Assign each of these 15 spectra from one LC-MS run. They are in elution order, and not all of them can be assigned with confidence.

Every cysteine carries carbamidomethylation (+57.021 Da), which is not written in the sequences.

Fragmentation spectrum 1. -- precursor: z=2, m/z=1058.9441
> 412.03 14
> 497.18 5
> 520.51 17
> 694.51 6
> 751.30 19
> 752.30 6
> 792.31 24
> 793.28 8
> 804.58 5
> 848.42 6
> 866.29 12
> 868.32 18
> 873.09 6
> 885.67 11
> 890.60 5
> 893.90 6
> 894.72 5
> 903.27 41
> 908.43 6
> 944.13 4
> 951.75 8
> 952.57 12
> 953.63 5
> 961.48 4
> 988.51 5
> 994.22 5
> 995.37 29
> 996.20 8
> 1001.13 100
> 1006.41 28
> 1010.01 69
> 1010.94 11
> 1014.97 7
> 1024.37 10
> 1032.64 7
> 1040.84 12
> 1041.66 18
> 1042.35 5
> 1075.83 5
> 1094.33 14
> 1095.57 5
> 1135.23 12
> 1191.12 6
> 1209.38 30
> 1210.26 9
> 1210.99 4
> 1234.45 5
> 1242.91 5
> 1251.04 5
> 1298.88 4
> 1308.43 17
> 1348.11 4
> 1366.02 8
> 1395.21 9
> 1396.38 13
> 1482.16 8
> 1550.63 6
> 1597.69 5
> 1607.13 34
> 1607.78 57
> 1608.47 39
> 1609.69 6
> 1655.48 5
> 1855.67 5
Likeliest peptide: ITS(ph)QPDSVDVEDCASSAQK, probability 85%; or IT(ph)SQPDSVDVEDCASSAQK, probability 10%
Order not fixed by the main ion series: I1-T2, P5-S7, C13-A14, S15-K19
Fragment assignments, assuming the first: b4-98 412.03 | y5 520.51 | y7 751.30 | y7 isotope 752.30 | b7-17 792.31 | b7-17 isotope 793.28 | y15^2+ 804.58 | y8-18 848.42 | y8 866.29 | y16^2+ 868.32 | y17-98^2+ 903.27 | b8 908.43 | y17^2+ 951.75 | y9 995.37 | y9 isotope 996.20 | b9-17 1006.41 | precursor-98^2+ 1010.01 | b10-98 1024.37 | y10 1094.33 | y11 1209.38 | y11 isotope 1210.26 | b11-17 1234.45 | y12 1308.43 | b14 1597.69 | y15 1607.78

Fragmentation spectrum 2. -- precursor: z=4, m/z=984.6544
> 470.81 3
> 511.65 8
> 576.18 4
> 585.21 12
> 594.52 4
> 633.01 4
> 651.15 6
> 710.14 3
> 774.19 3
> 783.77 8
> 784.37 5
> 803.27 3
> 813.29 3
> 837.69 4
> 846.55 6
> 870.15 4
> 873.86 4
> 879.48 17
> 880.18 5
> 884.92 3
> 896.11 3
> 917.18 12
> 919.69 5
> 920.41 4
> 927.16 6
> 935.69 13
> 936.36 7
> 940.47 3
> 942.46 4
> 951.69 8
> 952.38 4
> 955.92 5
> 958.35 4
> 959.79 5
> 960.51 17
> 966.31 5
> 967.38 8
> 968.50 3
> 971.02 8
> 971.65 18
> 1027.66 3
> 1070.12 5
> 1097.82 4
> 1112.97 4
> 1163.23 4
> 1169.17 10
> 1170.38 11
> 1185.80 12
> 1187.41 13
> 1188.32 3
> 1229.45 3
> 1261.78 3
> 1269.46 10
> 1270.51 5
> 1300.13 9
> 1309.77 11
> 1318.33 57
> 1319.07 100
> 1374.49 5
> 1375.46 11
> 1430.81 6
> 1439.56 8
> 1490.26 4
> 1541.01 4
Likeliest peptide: QADVADQQTTELPAENGETENQS(ph)PAS(ph)EEEKEAKSD, probability 30%; or QADVADQQTTELPAENGETENQS(ph)PASEEEKEAKS(ph)D, probability 30%; or QADVADQQTTELPAENGETENQSPAS(ph)EEEKEAKS(ph)D, probability 20%; or QADVADQQTTELPAENGET(ph)ENQS(ph)PASEEEKEAKSD, probability 10%
Fragment assignments, assuming the first: y13^2+ 783.77 | y23^3+ 879.48 | b17^2+ 884.92 | y24^3+ or y8-18 917.18 | y16-98^2+ 920.41 | y17-98^2+ 971.02 | b11-17 or y20^2+ 1170.38 | b22^2+ or y21-98^2+ 1185.80 | b11 1187.41 | b11 isotope 1188.32 | y23-98^2+ or b23^2+ 1269.46 | y23-18^2+ or y23-17^2+ 1309.77 | y23^2+ 1318.33 | y24^2+ 1375.46 | y25^2+ 1439.56 | y26^2+ 1490.26

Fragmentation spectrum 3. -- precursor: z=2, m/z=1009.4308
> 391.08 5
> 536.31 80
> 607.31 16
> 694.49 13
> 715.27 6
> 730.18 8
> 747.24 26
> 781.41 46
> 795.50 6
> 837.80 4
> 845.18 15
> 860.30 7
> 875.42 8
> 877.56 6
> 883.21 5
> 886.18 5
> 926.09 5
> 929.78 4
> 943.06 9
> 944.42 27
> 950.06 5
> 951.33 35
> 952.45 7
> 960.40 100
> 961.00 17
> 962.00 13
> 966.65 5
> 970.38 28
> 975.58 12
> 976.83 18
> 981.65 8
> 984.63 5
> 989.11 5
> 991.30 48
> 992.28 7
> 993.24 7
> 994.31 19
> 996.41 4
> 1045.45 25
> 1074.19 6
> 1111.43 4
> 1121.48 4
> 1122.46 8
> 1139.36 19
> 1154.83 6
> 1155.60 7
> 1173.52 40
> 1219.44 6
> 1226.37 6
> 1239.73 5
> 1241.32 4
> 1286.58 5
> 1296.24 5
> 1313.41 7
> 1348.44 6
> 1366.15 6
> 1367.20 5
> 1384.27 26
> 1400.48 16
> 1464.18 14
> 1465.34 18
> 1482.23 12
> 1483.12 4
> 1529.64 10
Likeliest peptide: S(ph)ASYENIQTYSSAPYTR, probability 65%; or SAS(ph)YENIQTYSSAPYTR, probability 35%
Fragment assignments, assuming the first: b4-98 391.08 | y4 536.31 | y5 607.31 | y6 694.49 | b6-17 715.27 | b7-98 747.24 | y7 781.41 | b7 845.18 | b8-98 875.42 | y16^2+ 926.09 | y8 944.42 | precursor-98^2+ 960.40 | y9 1045.45 | b9 1074.19 | b10-98 1139.36 | y10-18 1155.60 | y10 1173.52 | b10-18 1219.44 | b11-98 1226.37 | y11 1286.58 | b12-98 1313.41 | y12 1400.48 | y13 1529.64

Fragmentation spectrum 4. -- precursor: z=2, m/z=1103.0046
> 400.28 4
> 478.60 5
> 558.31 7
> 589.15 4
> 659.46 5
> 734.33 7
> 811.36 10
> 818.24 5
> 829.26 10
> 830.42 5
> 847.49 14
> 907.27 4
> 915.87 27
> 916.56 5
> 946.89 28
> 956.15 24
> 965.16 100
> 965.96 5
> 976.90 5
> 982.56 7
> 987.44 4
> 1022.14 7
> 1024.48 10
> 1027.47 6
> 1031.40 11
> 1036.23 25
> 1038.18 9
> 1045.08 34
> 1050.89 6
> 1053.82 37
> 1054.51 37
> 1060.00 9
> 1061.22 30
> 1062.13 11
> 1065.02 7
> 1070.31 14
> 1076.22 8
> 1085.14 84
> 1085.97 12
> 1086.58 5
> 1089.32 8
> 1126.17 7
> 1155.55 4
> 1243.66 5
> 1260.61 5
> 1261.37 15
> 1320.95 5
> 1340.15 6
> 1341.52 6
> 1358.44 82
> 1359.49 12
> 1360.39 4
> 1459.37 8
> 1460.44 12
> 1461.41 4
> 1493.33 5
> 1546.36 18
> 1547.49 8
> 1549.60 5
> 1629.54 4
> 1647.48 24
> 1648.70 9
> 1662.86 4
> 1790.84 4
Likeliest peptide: YLPAITSTPTVNENDSSTS(ph)K, probability 45%; or YLPAITSTPTVNENDS(ph)STSK, probability 20%; or YLPAITSTPTVNENDSST(ph)SK, probability 15%; or YLPAITSTPTVNENDSS(ph)TSK, probability 15%
Fragment assignments, assuming the first: b5 558.31 | y5 589.15 | b6 659.46 | y7 818.24 | b8-18 829.26 | b8-18 isotope 830.42 | b8 847.49 | y17-18^2+ 907.27 | y18-98^2+ 915.87 | y8 946.89 | y18^2+ 965.16 | b10-18 1027.47 | precursor-98^2+ 1053.82 | y9 1061.22 | y9 isotope 1062.13 | y12-98 1260.61 | y11 1261.37 | y12 1358.44 | y12 isotope 1359.49 | y13 1459.37 | y14 1546.36 | y14 isotope 1547.49 | y15-98 1549.60 | y15-18 1629.54 | y15 1647.48 | b17 1790.84

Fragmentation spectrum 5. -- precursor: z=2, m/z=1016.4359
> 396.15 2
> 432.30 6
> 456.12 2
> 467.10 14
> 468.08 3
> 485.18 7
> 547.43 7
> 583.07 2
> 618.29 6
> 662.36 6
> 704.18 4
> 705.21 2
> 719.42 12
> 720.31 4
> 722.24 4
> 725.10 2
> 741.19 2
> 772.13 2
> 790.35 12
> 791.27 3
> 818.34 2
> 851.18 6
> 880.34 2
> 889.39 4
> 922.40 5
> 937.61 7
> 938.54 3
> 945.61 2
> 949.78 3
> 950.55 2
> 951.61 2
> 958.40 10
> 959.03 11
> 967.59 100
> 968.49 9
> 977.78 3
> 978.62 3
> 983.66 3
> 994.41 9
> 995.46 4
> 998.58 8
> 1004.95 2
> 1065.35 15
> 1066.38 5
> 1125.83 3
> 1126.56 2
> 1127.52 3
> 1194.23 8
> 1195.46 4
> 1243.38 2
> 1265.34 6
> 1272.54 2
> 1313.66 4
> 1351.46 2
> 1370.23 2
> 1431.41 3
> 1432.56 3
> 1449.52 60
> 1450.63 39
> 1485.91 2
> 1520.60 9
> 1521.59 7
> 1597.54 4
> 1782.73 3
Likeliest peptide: S(ph)SQEAPSAEAGFATADLSGR, probability 65%; or SS(ph)QEAPSAEAGFATADLSGR, probability 30%
Fragment assignments, assuming the first: y4 432.30 | b5-98 485.18 | b5 583.07 | y6 618.29 | b6-18 662.36 | y7 719.42 | y7 isotope 720.31 | y8 790.35 | y8 isotope 791.27 | y18^2+ 889.39 | y9 937.61 | y9 isotope 938.54 | precursor-98^2+ 967.59 | y10 994.41 | y10 isotope 995.46 | y11 1065.35 | y11 isotope 1066.38 | y12 1194.23 | y15 1449.52 | y15 isotope 1450.63 | y16 1520.60 | y16 isotope 1521.59 | b18-18 1782.73

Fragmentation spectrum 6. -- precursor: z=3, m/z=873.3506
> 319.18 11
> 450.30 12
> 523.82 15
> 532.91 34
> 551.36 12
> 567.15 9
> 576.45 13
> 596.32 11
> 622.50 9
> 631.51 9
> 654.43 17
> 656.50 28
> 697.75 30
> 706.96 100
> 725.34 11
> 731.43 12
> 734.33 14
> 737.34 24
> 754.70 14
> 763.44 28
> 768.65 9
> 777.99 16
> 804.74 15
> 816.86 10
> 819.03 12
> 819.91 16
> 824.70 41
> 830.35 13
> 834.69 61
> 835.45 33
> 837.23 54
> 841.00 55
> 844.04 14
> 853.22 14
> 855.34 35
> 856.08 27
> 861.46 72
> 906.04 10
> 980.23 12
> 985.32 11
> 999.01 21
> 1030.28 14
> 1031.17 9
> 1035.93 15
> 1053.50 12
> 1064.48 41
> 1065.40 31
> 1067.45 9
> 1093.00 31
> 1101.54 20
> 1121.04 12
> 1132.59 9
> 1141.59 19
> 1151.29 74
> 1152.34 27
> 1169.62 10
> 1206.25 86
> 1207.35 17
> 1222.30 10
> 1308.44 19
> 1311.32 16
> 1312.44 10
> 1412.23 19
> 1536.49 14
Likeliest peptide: SLS(ph)KSDS(ph)DLLTCSPTEDATMGSR, probability 30%; or SLS(ph)KS(ph)DSDLLTCSPTEDATMGSR, probability 25%; or S(ph)LSKSDS(ph)DLLTCSPTEDATMGSR, probability 15%; or SLSKS(ph)DS(ph)DLLTCSPTEDATMGSR, probability 15%
Fragment assignments, assuming the first: y3 319.18 | y11^2+ 576.45 | b11^2+ 654.43 | y12^2+ 656.50 | y13^2+ 706.96 | b12^2+ 734.33 | y7 737.34 | y14^2+ 763.44 | b13-18^2+ 768.65 | b13^2+ 777.99 | y15^2+ 819.91 | precursor-98^3+ 841.00 | b8 980.23 | b18-98^2+ 985.32 | b17^2+ 999.01 | b19-98^2+ 1035.93 | y10 1064.48 | y10 isotope 1065.40 | b9 1093.00 | b20-98^2+ 1101.54 | y11 1151.29 | y11 isotope 1152.34 | b10 1206.25 | b10 isotope 1207.35 | b22^2+ 1222.30 | y12 1311.32 | y12 isotope 1312.44 | y13 1412.23

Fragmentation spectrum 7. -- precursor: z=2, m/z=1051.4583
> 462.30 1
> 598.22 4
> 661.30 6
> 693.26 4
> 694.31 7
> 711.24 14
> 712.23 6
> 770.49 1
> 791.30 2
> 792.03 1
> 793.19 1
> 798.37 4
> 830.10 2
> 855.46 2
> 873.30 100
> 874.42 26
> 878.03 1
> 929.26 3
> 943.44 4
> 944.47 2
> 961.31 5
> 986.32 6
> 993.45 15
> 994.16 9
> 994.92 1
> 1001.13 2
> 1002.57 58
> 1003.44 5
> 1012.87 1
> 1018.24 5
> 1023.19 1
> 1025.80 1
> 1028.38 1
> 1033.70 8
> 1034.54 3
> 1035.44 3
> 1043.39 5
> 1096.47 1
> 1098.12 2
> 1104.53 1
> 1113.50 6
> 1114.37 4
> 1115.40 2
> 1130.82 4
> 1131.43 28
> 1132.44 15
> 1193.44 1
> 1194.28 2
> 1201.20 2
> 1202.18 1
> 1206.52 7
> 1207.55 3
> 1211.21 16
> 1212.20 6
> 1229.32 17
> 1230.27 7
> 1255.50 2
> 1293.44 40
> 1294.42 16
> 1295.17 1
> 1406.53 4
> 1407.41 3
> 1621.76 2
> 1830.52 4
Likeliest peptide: ASNET(ph)LISYGIPDNDEQR, probability 45%; or AS(ph)NETLISYGIPDNDEQR, probability 45%
Fragment assignments, assuming the first: b6-98 598.22 | y5 661.30 | b7-98 711.24 | b7-98 isotope 712.23 | b8-98 798.37 | y7-18 855.46 | y7 873.30 | y7 isotope 874.42 | b9-98 961.31 | y8 986.32 | precursor-98^2+ 1002.57 | b10-98 1018.24 | y9 1043.39 | b11-98 1131.43 | b11-98 isotope 1132.44 | y10 1206.52 | y10 isotope 1207.55 | b11-18 1211.21 | b11-18 isotope 1212.20 | b11 1229.32 | b11 isotope 1230.27 | y11 1293.44 | y11 isotope 1294.42 | y12 1406.53 | y12 isotope 1407.41

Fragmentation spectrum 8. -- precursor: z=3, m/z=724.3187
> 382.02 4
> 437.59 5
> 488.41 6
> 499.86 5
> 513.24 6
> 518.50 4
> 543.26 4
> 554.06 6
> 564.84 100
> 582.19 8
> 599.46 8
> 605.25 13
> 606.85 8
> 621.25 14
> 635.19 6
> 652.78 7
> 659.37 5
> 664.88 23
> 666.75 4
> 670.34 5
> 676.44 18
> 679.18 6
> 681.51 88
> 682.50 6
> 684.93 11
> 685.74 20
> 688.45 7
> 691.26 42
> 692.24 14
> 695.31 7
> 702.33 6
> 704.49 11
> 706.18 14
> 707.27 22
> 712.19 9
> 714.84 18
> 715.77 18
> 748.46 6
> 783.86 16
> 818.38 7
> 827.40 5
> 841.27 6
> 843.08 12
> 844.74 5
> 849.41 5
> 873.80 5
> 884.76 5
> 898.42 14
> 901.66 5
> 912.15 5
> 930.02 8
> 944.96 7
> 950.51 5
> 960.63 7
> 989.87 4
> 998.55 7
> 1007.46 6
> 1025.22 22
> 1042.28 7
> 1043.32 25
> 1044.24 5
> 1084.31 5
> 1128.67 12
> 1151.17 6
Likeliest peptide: ACSDS(ph)LESIPAGQVASDDLR, probability 50%; or ACS(ph)DSLESIPAGQVASDDLR, probability 40%
Fragment assignments, assuming the first: y11^2+ 564.84 | y5 605.25 | y12^2+ 621.25 | y13^2+ 664.88 | y6 676.44 | precursor-98^3+ 691.26 | b14^2+ 748.46 | b15^2+ 783.86 | b16^2+ 827.40 | b7 843.08 | b8 930.02 | y9 960.63 | b9-18 1025.22 | b9 1043.32 | b9 isotope 1044.24 | y11 1128.67

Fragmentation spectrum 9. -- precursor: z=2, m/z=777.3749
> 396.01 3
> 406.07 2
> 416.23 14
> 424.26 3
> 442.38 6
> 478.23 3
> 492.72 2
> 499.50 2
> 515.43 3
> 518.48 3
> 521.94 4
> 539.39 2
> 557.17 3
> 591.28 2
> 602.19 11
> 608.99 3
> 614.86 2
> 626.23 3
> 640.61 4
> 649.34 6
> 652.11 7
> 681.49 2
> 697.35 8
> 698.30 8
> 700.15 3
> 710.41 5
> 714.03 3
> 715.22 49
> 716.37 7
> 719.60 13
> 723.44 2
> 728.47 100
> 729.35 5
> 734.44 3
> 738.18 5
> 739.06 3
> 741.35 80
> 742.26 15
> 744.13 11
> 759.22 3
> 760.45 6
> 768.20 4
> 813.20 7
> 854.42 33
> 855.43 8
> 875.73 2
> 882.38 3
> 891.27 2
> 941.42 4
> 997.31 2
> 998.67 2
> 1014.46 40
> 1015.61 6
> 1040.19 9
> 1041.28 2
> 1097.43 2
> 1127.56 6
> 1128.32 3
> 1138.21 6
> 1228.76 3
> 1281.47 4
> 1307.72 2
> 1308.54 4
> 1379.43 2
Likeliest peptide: SAS(ph)TLCLPEVGLAR, probability 80%; or S(ph)ASTLCLPEVGLAR, probability 15%
Fragment assignments, assuming the first: y4 416.23 | b6-98 602.19 | y6-18 626.23 | y12-98^2+ 649.34 | b6 700.15 | b7-98 715.22 | b7-98 isotope 716.37 | y7-18 723.44 | precursor-98^2+ 728.47 | y7 741.35 | y7 isotope 742.26 | b7 813.20 | y8 854.42 | y8 isotope 855.43 | b9-98 941.42 | y9 1014.46 | y9 isotope 1015.61 | b11-98 1097.43 | y10 1127.56 | b13-98 1281.47 | b12 1308.54 | b13 1379.43

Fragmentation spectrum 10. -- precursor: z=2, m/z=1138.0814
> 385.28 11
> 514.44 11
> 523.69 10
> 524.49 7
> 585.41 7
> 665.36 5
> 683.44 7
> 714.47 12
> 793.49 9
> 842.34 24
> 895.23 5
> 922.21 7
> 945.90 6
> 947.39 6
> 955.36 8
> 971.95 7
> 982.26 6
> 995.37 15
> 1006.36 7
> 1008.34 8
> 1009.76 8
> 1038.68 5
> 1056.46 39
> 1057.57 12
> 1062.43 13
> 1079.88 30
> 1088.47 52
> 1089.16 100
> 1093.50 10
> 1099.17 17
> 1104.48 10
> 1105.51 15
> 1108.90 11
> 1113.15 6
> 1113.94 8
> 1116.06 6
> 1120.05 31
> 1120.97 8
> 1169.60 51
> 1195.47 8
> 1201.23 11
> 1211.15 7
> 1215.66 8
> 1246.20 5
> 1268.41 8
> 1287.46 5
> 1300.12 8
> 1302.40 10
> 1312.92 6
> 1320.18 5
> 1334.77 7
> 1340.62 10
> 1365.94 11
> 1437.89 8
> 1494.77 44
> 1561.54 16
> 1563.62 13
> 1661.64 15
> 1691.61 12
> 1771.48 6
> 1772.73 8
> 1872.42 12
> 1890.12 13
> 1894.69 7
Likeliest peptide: TLATVQS(ph)PEVITLQEAEPIR, probability 98%
Order not fixed by the main ion series: T1-A3, T4-Q6, P8-E9, E15-A16, P18-R20
Fragment assignments: y3 385.28 | y4 514.44 | b7-98 683.44 | y6 714.47 | y7 842.34 | y8 955.36 | y18-98^2+ 982.26 | y17^2+ 995.37 | b10-98 1008.34 | y9 1056.46 | y9 isotope 1057.57 | precursor-98^2+ 1089.16 | y10 1169.60 | y11 1268.41 | b12-18 1302.40 | y13 1494.77 | b14 1561.54 | y14-98 1563.62 | y14 1661.64 | y15-17 1772.73 | b18-98 1890.12

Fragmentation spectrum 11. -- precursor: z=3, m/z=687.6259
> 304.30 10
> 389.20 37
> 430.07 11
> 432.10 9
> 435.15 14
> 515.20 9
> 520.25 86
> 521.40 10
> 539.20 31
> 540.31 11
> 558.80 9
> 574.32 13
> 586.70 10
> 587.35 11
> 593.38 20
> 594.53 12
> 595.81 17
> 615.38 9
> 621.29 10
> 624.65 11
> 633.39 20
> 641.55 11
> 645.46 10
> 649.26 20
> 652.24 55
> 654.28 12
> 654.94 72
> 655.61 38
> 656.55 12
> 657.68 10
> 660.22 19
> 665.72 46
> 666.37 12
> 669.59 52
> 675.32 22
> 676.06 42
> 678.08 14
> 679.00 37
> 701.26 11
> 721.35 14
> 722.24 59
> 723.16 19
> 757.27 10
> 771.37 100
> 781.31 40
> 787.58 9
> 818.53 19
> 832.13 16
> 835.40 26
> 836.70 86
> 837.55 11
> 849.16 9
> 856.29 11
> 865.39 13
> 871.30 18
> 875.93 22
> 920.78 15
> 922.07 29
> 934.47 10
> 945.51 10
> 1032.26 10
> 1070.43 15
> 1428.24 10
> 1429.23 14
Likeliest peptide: YFDSFGDLSSAS(ph)AIMGNAK, probability 90%; or YFDSFGDLSS(ph)ASAIMGNAK, probability 5%
Order not fixed by the main ion series: Y1-F2, S4-F5, G6-L8, S10-A11, N17-K19
Fragment assignments, assuming the first: y4 389.20 | y10^2+ 515.20 | y5 520.25 | y5 isotope 521.40 | y11^2+ 558.80 | b11-18^2+ 586.70 | b11^2+ 595.81 | y12^2+ or y6-18 615.38 | y6 633.39 | y14-98^2+ 652.24 | precursor-98^3+ 654.94 | b5 660.22 | b13-98^2+ 665.72 | b12^2+ 679.00 | y14^2+ 701.26 | b14-98^2+ 722.24 | b14^2+ 771.37 | y16^2+ 818.53 | b15^2+ 836.70 | b16-18^2+ 856.29 | b16^2+ 865.39 | y8 871.30 | y17^2+ 875.93 | b8 945.51

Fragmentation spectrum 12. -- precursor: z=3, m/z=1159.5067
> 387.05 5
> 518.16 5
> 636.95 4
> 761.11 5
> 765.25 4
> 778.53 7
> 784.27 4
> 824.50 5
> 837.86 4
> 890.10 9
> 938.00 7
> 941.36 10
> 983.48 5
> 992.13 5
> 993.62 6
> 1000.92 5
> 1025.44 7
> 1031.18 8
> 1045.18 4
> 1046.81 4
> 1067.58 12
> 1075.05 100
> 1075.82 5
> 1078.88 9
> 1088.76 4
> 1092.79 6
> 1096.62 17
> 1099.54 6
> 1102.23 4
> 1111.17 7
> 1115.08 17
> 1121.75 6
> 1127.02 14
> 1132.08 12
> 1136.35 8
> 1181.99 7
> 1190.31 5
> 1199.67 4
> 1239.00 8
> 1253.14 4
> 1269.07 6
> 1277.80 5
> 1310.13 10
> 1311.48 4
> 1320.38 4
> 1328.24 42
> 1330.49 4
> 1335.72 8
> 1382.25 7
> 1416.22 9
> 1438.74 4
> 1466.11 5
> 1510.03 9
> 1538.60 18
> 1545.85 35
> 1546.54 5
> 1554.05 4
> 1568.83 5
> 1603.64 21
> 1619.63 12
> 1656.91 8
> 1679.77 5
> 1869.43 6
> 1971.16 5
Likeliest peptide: SQSVS(ph)PTSFLTISNEGSEESPCSADDLLADPR, probability 55%; or SQS(ph)VSPTSFLTISNEGSEESPCSADDLLADPR, probability 10%; or SQSVSPT(ph)SFLTISNEGSEESPCSADDLLADPR, probability 10%; or SQSVSPTS(ph)FLTISNEGSEESPCSADDLLADPR, probability 10%
Fragment assignments, assuming the first: y3 387.05 | y15^2+ 837.86 | b20-98^2+ 1025.44 | y19^2+ or b19^2+ 1031.18 | y20^2+ 1075.05 | precursor-98^3+ 1127.02 | y22^2+ 1181.99 | b12-18 1310.13 | b12 1328.24 | b25-18^2+ 1330.49 | y13 1416.22 | b28^2+ 1510.03 | y29-98^2+ or y28^2+ 1538.60 | b29^2+ 1545.85 | b30-98^2+ 1554.05 | b30^2+ 1603.64

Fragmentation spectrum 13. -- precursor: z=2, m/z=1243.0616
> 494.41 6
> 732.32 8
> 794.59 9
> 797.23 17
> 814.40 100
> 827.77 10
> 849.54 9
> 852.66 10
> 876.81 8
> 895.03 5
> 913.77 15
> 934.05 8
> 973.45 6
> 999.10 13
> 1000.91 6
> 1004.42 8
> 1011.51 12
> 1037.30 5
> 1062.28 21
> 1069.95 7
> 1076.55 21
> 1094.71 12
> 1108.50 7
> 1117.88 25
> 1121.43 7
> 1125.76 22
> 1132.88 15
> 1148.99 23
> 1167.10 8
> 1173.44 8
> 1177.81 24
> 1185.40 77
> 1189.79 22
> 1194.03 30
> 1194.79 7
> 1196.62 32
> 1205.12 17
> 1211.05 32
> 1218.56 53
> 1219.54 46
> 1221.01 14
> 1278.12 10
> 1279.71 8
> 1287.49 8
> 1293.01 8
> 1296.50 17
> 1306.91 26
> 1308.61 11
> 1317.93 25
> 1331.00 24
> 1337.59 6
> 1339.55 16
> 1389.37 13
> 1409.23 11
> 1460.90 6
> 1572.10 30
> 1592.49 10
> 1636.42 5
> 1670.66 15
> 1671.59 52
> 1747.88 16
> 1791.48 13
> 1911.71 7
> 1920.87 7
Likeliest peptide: (pyro)-QNS(ph)ATESADSIEIYVPEAQTRL, probability 65%; or (pyro)-QNSATES(ph)ADSIEIYVPEAQTRL, probability 15%; or (pyro)-QNSATESADS(ph)IEIYVPEAQTRL, probability 15%; or (pyro)-QNSAT(ph)ESADSIEIYVPEAQTRL, probability 5%
Fragment assignments, assuming the first: y7 814.40 | y18^2+ 1011.51 | b10-17 1037.30 | y9 1076.55 | y20-18^2+ 1121.43 | b21^2+ 1177.81 | y10 1189.79 | precursor-98^2+ 1194.03 | b12 1296.50 | b16-98 1670.66 | b15 1671.59 | y17 1920.87

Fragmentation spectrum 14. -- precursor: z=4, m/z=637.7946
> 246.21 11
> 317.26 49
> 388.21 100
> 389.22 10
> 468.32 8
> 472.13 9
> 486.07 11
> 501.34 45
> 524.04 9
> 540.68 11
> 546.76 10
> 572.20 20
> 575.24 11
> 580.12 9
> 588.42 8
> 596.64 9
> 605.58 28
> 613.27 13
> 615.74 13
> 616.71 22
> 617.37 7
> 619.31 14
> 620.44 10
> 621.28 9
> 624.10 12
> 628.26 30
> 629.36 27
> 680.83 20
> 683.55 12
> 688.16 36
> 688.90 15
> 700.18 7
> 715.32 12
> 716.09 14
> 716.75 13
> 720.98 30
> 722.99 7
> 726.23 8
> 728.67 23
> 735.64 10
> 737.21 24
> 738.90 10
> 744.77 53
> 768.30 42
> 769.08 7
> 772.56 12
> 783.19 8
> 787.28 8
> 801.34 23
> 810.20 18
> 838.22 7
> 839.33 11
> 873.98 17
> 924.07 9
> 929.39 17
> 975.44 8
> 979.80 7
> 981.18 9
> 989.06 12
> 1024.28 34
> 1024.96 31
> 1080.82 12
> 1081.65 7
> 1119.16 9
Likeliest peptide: LSAITMALQYGSES(ph)EEDAALAAAR, probability 55%; or LSAITMALQYGS(ph)ESEEDAALAAAR, probability 45%
Fragment assignments, assuming the first: y2 246.21 | y3 317.26 | y4 388.21 | y4 isotope 389.22 | b5-18 468.32 | b5 486.07 | y5 501.34 | y6 572.20 | precursor-98^4+ 613.27 | b6 617.37 | b13^2+ 683.55 | b7 688.16 | y13^2+ 700.18 | y14^2+ 728.67 | b8 801.34 | y15^2+ 810.20 | b9 929.39 | b19-98^2+ 975.44 | b18-18^2+ 979.80 | b18^2+ 989.06 | b19^2+ 1024.28 | b20^2+ 1080.82

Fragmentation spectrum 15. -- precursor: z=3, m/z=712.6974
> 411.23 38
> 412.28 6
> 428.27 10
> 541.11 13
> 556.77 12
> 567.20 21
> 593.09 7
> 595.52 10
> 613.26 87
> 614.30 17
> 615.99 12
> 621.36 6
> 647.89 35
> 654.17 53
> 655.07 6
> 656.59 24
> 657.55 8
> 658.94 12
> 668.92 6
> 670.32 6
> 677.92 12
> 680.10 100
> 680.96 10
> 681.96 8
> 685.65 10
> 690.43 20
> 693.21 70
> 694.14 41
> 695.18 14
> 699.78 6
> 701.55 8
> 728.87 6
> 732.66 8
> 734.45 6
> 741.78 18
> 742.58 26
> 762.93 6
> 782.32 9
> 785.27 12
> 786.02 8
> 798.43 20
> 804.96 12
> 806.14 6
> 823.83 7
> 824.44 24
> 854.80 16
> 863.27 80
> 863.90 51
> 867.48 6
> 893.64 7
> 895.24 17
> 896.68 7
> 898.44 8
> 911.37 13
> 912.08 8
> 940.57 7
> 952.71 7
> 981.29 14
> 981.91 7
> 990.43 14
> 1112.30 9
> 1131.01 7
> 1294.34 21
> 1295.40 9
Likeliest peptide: GVGDVLLQLGCISLGSGVS(ph)PK, probability 98%
Order not fixed by the main ion series: G1-V2, G3-V5, L7-Q8, G10-C11, L14-G15, G17-V18, S19-K21
Fragment assignments: y3 411.23 | b5 428.27 | b6 541.11 | b11^2+ 556.77 | y5 567.20 | b12^2+ or y7-98 613.26 | y12^2+ 621.36 | b13-18^2+ 647.89 | y6 654.17 | y6 isotope 655.07 | b13^2+ 656.59 | y13-18^2+ 668.92 | y13^2+ 677.92 | precursor-98^3+ 680.10 | y7-18 or y14-98^2+ 693.21 | y14^2+ or b15^2+ 741.78 | b8 782.32 | b16^2+ 785.27 | y15^2+ 798.43 | b17-18^2+ 804.96 | y8 824.44 | b18^2+ 863.27 | a9 867.48 | y9 911.37 | y19^2+ 990.43 | b11 1112.30

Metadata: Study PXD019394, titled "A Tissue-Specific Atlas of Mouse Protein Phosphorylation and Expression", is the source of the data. Sample source (organism): Mus musculus. Conditions of this sample: run type: fraction series; material: testis; extract: phosphopeptides, SCX-IMAC enrichment; fraction: 3. Protease: trypsin. The mass spectrometer used was LTQ Orbitrap, with CID as the fragmentation method. MS2 resolution: low (0.5 m/z tolerance).